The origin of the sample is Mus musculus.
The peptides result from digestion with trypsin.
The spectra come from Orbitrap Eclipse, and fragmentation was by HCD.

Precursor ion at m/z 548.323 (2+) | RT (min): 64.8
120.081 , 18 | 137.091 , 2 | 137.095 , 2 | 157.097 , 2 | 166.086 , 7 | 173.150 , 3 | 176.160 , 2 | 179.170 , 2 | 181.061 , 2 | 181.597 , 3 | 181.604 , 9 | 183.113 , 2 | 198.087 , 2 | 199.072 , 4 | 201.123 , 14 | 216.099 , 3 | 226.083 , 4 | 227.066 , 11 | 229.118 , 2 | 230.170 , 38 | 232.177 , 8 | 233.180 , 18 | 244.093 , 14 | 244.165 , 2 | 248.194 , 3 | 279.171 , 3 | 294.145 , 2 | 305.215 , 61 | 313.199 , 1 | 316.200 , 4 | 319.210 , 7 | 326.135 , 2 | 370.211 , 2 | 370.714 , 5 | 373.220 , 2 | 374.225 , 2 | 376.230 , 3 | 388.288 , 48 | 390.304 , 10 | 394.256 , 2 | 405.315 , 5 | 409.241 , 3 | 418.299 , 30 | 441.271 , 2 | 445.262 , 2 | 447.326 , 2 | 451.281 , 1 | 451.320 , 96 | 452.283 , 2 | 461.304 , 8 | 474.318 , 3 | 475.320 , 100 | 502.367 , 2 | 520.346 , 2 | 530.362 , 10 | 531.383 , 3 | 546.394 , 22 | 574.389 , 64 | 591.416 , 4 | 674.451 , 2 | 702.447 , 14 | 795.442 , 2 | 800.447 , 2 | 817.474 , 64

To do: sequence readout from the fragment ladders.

Precursor at m/z 548.323 and 2+, hence neutral mass 1094.631 Da.

b series, N-terminal end first, starting from the mass of a proton (1.007):
b1 418.299: +417.292 = L/I with the terminal +304.21
b2 475.320: +57.021 = G
b3 574.389: +99.069 = V
b4 702.447: +128.058 = Q
b5 817.474: +115.027 = D
Difference between MH+ less water and the last b ion: 260.15 = a gap that could be F + L/I

These singly charged ions give only part of the sequence: (tmtpro)-LGVQD[260.15 Da]. Mass does not tell L from I, so L stands for either.

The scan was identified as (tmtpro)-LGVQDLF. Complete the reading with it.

260.15: LF, 260.152 by calculation
The whole peptide comes to 1094.630 Da, against 1094.631 measured.

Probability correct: 98%
Assigned peaks: 166.086 is y1 | 279.171 is y2 | 418.299 is b1 | 475.320 is b2 | 574.389 is b3 | 702.447 is b4 | 817.474 is b5 | 800.447 is b5-17 | 390.304 is a1 | 447.326 is a2 | 546.394 is a3 | 674.451 is a4 | 157.097 is internal GV | 201.123 is internal DL-28 | 216.099 is internal QD-28 | 229.118 is internal DL | 244.093 is internal QD | 120.081 is Imm-F | 305.215 is whole tag